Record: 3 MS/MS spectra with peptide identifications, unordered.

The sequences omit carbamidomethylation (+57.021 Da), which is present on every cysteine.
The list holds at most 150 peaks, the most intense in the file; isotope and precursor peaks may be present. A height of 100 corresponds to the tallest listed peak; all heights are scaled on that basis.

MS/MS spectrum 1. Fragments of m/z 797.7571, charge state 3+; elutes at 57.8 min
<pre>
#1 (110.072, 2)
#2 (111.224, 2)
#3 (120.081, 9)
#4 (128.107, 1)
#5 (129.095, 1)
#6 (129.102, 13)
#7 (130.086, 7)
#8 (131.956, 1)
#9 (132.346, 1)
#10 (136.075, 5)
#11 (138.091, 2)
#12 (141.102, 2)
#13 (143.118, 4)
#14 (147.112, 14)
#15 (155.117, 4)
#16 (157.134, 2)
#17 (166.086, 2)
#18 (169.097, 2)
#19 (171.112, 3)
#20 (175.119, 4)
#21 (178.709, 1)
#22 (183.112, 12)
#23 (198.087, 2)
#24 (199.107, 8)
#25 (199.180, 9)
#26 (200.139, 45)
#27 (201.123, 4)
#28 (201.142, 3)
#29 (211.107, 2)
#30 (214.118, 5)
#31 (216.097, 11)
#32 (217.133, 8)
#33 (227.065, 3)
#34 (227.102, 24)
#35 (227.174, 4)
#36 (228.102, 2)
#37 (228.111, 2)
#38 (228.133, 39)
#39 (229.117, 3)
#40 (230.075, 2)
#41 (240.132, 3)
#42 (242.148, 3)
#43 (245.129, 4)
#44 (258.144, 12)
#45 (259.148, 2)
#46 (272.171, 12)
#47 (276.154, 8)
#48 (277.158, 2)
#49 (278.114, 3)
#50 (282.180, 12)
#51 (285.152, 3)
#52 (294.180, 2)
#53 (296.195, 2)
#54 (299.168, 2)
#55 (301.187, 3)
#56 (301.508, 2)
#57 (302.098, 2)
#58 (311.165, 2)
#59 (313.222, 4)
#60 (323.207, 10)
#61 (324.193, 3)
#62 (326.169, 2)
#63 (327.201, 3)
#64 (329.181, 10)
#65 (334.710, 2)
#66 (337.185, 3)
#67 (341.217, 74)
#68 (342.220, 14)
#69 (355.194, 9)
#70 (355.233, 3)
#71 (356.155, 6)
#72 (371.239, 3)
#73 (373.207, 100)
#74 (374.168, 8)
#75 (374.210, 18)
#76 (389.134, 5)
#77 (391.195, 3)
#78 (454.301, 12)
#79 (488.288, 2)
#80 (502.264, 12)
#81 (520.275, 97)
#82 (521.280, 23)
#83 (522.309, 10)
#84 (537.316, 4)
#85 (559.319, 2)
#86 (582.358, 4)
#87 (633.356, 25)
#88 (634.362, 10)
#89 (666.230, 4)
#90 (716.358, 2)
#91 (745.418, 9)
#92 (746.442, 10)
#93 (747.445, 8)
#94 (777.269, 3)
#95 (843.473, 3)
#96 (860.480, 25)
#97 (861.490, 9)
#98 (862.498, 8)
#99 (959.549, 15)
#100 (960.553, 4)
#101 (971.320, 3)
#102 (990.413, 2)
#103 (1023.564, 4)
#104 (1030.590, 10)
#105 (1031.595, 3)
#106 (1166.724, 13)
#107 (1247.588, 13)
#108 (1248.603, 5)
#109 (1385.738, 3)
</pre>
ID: NLLLQYNSGEDLAVNIIFPEK with an M+1 precursor (0.90)
Calculated mass: 2389.2529 Da | Protein's organism: Homo sapiens
What each peak is: 373.207 (y3), 520.275 (y4), 341.217 (b3), 200.139 (a2), 228.133 (b2), 860.480 (y7), 633.356 (y5), 227.102 (PE internal), 521.280 (y4 M+1), 374.210 (y3 M+1), 959.549 (y8), 147.112 (y1), 342.220 (b3 M+1), 1247.588 (b11), 129.102 (y1-H2O), 258.144 (y2-H2O), 454.301 (b4), 502.264 (y4-H2O), 746.442 (y6), 323.207 (b3-H2O), 1030.590 (y9), 634.362 (y5 M+1), 199.180 (LL-CO internal), 120.081 (immonium F), 745.418 (b6), 355.194 (y3-H2O), 861.490 (y7 M+1), 374.168 (FPE internal), 862.498 (y7 M+2), 217.133 (FP-CO internal), 199.107 (PE-CO internal), 747.445 (y6 M+1), 276.154 (y2), 130.086 (y1-NH3), 214.118 (VN internal), 136.075 (immonium Y), 143.118 (AV-CO internal), 201.123 (DL-CO internal), 227.174 (LL internal), 245.129 (FP internal), 960.553 (y8 M+1), 313.222 (a3), 582.358 (b5), 229.117 (DL internal), 242.148 (LQ internal), 1031.595 (y9 M+1), 324.193 (b3-NH3), 278.114 (YN internal), 171.112 (AV internal), 285.152 (AVN internal), 355.233 (LLQ internal), 201.142 (a2 M+1), 327.201 (VNI internal), 211.107 (b2-NH3), 302.098 (GED internal), 488.288 (NIIF internal), 259.148 (y2-H2O M+1), 277.158 (y2 M+1)

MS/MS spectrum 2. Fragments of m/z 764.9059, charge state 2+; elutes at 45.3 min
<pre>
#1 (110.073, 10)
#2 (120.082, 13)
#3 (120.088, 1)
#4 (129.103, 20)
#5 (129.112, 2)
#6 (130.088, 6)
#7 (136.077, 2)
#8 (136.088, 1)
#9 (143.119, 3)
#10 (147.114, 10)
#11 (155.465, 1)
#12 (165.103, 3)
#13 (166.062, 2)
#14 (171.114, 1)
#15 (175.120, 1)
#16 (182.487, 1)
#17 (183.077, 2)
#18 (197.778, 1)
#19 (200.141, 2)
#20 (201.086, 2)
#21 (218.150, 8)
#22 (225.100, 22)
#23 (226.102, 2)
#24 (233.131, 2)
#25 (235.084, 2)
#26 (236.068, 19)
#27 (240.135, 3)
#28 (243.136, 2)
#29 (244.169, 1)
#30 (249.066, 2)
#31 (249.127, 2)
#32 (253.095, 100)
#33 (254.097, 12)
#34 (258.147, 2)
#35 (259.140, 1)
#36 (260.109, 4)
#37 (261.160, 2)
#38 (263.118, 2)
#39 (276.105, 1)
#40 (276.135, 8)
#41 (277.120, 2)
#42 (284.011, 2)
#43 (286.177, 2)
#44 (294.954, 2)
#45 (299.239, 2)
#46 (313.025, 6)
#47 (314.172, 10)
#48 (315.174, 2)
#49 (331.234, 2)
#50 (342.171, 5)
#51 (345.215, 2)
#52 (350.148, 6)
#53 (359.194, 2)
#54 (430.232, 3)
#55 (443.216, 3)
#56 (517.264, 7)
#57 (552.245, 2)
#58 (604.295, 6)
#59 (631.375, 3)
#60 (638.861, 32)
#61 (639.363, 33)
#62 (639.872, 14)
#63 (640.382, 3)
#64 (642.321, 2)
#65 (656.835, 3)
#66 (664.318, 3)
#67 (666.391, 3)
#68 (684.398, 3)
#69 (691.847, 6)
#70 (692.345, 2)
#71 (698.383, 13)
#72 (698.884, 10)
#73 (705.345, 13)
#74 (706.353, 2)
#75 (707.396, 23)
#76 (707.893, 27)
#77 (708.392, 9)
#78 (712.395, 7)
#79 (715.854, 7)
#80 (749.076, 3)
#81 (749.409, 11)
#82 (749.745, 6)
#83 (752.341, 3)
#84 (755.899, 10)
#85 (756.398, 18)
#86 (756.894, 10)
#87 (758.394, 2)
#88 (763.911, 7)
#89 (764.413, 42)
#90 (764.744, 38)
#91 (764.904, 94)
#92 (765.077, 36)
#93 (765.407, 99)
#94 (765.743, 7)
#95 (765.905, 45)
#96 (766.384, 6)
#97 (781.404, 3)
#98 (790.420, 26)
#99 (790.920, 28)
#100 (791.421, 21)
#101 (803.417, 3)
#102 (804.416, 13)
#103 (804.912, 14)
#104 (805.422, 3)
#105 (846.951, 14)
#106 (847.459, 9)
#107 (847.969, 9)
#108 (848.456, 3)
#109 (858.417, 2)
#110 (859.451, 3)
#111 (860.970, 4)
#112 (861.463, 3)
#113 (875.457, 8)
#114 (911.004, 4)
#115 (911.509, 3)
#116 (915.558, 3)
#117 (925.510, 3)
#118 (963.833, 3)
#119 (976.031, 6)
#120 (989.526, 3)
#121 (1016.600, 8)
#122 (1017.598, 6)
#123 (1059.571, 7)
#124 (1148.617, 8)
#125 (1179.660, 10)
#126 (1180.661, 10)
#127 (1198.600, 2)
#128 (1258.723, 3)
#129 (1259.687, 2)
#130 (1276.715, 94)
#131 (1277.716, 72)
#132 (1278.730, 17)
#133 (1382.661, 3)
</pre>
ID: DHPYTWRIELAK (0.99)
Calculated mass: 1527.7834 Da | Protein's organism: Homo sapiens
What each peak is: 253.095 (b2), 765.407 (p^2+ M+1), 764.904 (p^2+), 1276.715 (y10), 1277.716 (y10 M+1), 765.905 (p^2+ M+2), 639.363 (y10^2+ M+1), 638.861 (y10^2+), 707.893 (y11^2+ M+1), 707.396 (y11^2+), 225.100 (a2), 129.103 (y1-H2O), 756.398 (p-NH3^2+), 1278.730 (y10 M+2), 698.383 (y11-H2O^2+), 254.097 (b2 M+1), 110.073 (immonium H), 755.899 (p-H2O^2+), 147.114 (y1), 1180.661 (y9 M+1), 698.884 (y11-H2O^2+ M+1), 314.172 (ELA internal), 756.894 (p-NH3^2+ M+1), 1179.660 (y9), 708.392 (y11^2+ M+2), 1016.600 (y8), 218.150 (y2), 691.847 (b11^2+), 130.088 (y1-NH3), 350.148 (b3), 1017.598 (y8 M+1), 915.558 (y7), 1258.723 (y10-H2O), 1382.661 (b11), 692.345 (b11^2+ M+1), 331.234 (y3), 1259.687 (y10-NH3), 235.084 (b2-H2O), 226.102 (a2 M+1), 136.077 (immonium Y), 200.141 (y2-H2O), 315.174 (ELA internal M+1), 243.136 (IE internal)

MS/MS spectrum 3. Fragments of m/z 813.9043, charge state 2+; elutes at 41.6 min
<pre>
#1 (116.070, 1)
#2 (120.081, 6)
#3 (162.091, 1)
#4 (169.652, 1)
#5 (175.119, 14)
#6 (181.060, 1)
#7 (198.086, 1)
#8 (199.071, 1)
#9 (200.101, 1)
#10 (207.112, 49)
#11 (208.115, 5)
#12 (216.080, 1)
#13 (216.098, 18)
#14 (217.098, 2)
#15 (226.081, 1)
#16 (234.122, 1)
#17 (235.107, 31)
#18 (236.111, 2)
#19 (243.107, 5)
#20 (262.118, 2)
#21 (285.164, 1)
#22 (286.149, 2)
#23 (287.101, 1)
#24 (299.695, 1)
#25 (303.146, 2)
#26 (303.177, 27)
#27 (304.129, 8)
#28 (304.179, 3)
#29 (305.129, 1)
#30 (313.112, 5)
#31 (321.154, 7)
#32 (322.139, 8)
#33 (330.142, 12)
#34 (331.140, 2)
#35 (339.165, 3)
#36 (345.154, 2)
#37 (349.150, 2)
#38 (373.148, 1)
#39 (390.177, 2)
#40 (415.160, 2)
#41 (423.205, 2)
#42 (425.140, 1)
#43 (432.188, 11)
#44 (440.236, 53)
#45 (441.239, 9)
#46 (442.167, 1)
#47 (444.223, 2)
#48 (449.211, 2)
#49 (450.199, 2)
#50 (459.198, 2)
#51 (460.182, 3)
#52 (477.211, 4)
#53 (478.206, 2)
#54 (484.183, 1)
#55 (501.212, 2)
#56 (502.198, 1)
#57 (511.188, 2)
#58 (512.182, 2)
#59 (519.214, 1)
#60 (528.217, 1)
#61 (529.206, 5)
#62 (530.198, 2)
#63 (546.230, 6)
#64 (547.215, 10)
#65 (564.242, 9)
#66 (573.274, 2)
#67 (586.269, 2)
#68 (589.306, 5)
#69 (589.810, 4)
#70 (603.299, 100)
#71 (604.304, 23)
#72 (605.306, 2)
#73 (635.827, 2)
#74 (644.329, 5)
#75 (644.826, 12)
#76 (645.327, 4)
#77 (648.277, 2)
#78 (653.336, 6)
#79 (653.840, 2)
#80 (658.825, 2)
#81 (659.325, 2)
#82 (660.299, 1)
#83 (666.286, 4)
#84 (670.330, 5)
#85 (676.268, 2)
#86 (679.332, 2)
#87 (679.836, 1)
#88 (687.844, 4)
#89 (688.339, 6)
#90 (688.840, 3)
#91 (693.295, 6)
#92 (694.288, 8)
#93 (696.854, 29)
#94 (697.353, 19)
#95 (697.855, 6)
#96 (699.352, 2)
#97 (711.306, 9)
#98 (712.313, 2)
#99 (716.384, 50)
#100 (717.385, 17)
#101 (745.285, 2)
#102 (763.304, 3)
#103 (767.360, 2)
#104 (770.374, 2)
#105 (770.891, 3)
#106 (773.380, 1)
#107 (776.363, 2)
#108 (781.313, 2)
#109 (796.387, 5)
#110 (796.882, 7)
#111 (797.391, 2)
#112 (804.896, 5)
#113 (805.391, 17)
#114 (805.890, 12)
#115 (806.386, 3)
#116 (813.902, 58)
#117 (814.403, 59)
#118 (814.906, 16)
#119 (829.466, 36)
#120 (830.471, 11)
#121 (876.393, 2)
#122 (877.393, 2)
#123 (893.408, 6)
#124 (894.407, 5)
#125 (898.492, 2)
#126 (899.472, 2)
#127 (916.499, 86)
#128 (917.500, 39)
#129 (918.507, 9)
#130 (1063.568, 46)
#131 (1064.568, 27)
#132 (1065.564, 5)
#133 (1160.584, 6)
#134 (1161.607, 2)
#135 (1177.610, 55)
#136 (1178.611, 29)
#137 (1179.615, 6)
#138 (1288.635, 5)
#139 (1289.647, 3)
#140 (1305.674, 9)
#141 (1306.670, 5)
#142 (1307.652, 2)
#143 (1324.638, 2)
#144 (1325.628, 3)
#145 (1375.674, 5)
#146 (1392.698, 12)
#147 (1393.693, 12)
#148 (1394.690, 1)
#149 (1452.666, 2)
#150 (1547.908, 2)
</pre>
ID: SFSQNFSLIYHQR (0.99)
Calculated mass: 1625.7950 Da | Protein's organism: Homo sapiens
What each peak is: 603.299 (y4), 916.499 (y7), 814.403 (p^2+ M+1), 813.902 (p^2+), 1177.610 (y9), 440.236 (y3), 716.384 (y5), 207.112 (a2), 1063.568 (y8), 917.500 (y7 M+1), 829.466 (y6), 235.107 (b2), 696.854 (y11^2+), 1178.611 (y9 M+1), 1064.568 (y8 M+1), 303.177 (y2), 604.304 (y4 M+1), 697.353 (y11^2+ M+1), 216.098 (SQ internal), 717.385 (y5 M+1), 805.391 (p-NH3^2+), 814.906 (p^2+ M+2), 175.119 (y1), 330.142 (SQN internal), 1392.698 (y11), 1393.693 (y11 M+1), 805.890 (p-NH3^2+ M+1), 644.826 (y10-NH3^2+), 432.188 (b4-H2O), 830.471 (y6 M+1), 547.215 (b5-NH3), 564.242 (b5), 441.239 (y3 M+1), 918.507 (y7 M+2), 711.306 (b6), 1305.674 (y10), 304.129 (b3-H2O), 322.139 (b3), 694.288 (b6-NH3), 688.339 (y11-NH3^2+), 697.855 (y11^2+ M+2), 693.295 (b6-H2O), 653.336 (y10^2+), 546.230 (b5-H2O), 1179.615 (y9 M+2), 1160.584 (y9-NH3), 893.408 (b8-H2O), 120.081 (immonium F), 1288.635 (y10-NH3), 1065.564 (y8 M+2), 208.115 (a2 M+1), 589.306 (y9^2+), 804.896 (p-H2O^2+), 1375.674 (y11-NH3), 1306.670 (y10 M+1), 894.407 (b8-H2O M+1), 243.107 (QN internal), 644.329 (y10-H2O^2+), 645.327 (y10-NH3^2+ M+1), 687.844 (y11-H2O^2+), 589.810 (y9^2+ M+1), 477.211 (FSQN internal), 806.386 (p-NH3^2+ M+2), 688.840 (y11-NH3^2+ M+1), 1289.647 (y10-NH3 M+1), 304.179 (y2 M+1), 236.111 (b2 M+1), 899.472 (y7-NH3), 423.205 (y3-NH3), 349.150 (NFS internal), 1324.638 (b11), 653.840 (y10^2+ M+1), 781.313 (b7-NH3), 286.149 (y2-NH3), 450.199 (b4), 712.313 (b6 M+1), 898.492 (y7-H2O), 331.140 (NFS-H2O internal), 262.118 (NF internal), 586.269 (y4-NH3), 605.306 (y4 M+2), 390.177 (QNF internal), 699.352 (y5-NH3), 217.098 (b2-H2O), 1394.690 (y11 M+2), 198.086 (SQ-H2O internal), 234.122 (NF-CO internal), 285.164 (y2-H2O), 305.129 (b3-H2O M+1)

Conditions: This sample is of Homo sapiens origin. Proteins were cut into peptides with trypsin. The data were collected using HCD fragmentation.